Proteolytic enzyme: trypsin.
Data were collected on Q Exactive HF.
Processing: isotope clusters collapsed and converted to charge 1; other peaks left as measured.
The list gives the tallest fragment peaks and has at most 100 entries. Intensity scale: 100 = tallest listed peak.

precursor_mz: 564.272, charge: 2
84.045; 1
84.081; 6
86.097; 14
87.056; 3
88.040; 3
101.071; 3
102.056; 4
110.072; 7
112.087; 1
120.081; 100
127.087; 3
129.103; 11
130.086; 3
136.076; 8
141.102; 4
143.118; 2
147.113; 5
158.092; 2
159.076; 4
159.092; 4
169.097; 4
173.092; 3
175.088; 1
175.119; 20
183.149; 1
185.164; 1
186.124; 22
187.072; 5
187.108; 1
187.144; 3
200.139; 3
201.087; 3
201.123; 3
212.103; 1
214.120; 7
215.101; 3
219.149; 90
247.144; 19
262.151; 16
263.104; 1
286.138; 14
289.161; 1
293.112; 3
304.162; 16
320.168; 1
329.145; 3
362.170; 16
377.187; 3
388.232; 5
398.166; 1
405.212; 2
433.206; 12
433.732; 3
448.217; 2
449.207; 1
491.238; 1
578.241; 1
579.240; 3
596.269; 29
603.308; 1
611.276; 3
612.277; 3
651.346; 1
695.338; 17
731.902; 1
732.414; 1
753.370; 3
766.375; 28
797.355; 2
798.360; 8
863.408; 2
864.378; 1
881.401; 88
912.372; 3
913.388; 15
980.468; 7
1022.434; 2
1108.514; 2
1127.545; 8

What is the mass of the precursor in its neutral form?
1126.529 Da; that is (m/z − 1.00728) times 2.

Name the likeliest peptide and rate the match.
FVDAVYEER
Confidence in the match: secure

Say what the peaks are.
imm E-18	84.045
imm D	88.040
imm E	102.056
imm R-17	112.087
imm F	120.081
imm Y	136.076
y1-17	158.092
internal DA-28	159.076
y1	175.119
internal DA	187.072
internal VD-28	187.108
internal VD	215.101
a2	219.149
b2	247.144
internal VDA	286.138
internal YE	293.112
y2	304.162
b3	362.170
a4	405.212
b4	433.206
y4-17	579.240
y4	596.269
b6	695.338
y6	766.375
y7-17	864.378
y7	881.401
y8	980.468
parent	1127.545

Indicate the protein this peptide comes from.
Peptide hydrolase (BJF96_g8863, A0A2J8EYN5), residues 232 to 240.

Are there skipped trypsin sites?
It has none.

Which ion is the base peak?
m/z 120.081 represents imm F, namely the immonium ion of phenylalanine.